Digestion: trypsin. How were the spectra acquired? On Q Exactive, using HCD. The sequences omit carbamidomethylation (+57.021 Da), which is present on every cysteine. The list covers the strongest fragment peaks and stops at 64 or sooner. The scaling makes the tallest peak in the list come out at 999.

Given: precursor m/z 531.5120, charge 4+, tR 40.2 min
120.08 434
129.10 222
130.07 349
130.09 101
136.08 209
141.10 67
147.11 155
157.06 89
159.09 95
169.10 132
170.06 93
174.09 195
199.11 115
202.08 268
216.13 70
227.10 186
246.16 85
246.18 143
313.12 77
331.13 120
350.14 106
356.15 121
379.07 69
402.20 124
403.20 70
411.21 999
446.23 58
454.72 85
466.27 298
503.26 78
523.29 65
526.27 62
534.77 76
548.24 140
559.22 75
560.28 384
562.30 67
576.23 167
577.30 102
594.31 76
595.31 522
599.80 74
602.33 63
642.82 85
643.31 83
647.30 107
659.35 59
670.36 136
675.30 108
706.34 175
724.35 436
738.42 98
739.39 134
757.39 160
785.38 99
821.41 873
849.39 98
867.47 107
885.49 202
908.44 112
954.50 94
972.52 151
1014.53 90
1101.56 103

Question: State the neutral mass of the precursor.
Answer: In daltons, 2122.019, from (m/z − 1.00728) × 4.

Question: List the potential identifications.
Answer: NSESKPKEPAFSPEEGYVK (confidence 99%)

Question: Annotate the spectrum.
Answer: 411.21 y7++; 821.41 y7; 595.31 y5; 724.35 y6; 120.08 Imm-F; 466.27 y4; 202.08 b2; 129.10 y1-H2O; 136.08 Imm-Y; 174.09 a2; 227.10 internal EP; 706.34 y6-H2O; 576.23 internal PEEGY; 147.11 y1; 246.18 y2; 670.36 internal PKEPAF; 169.10 internal PA; 402.20 y7-H2O++; 356.15 internal PEE; 331.13 b3; 199.11 internal EP-CO; 908.44 y8; 675.30 internal PEEGYV; 350.14 internal EGY; 577.30 y5-H2O; 130.09 y1-NH3; 849.39 b16-NH3++; 454.72 y8++; 642.82 b12-H2O++; 643.31 b6; 313.12 b3-H2O; 534.77 b10++; 599.80 b11-NH3++; 403.20 internal PAFS; 216.13 internal SK; 141.10 internal PA-CO; 523.29 internal PKEPA